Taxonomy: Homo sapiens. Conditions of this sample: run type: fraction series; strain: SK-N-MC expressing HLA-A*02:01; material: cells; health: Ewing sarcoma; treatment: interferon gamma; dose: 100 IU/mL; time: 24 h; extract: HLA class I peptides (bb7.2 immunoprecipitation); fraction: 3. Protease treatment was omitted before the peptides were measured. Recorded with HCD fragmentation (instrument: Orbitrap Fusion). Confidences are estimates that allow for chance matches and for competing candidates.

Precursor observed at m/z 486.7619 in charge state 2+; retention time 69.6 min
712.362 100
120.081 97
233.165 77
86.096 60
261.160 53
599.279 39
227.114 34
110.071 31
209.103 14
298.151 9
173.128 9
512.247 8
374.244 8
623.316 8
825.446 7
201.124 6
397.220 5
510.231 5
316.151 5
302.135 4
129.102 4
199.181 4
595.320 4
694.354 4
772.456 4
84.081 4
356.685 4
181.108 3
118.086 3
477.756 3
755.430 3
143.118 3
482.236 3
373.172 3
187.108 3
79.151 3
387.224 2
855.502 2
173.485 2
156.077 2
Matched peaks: 712.362 (y7), 120.081 (imm F), 233.165 (a2), 86.096 (imm L/I), 261.160 (b2), 599.279 (y6), 227.114 (y2), 110.071 (imm H), 209.103 (y2-H2O), 298.151 (y3), 173.128 (int. LS-CO), 512.247 (y5), 374.244 (b3), 825.446 (y8), 201.124 (int. LS), 397.220 (y4), 316.151 (int. LSD), 302.135 (int. SDV), 694.354 (y7-H2O), 356.685 (y7 2+), 477.756 (prec-H2O 2+), 373.172 (int. SDVA)
Top hit: FLLSDVAHA (0.99)
Precursor mass error: +1.7 ppm
Backbone bonds with an ion: 7 of 8
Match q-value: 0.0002
Order not fixed by the main ion series: H8-A9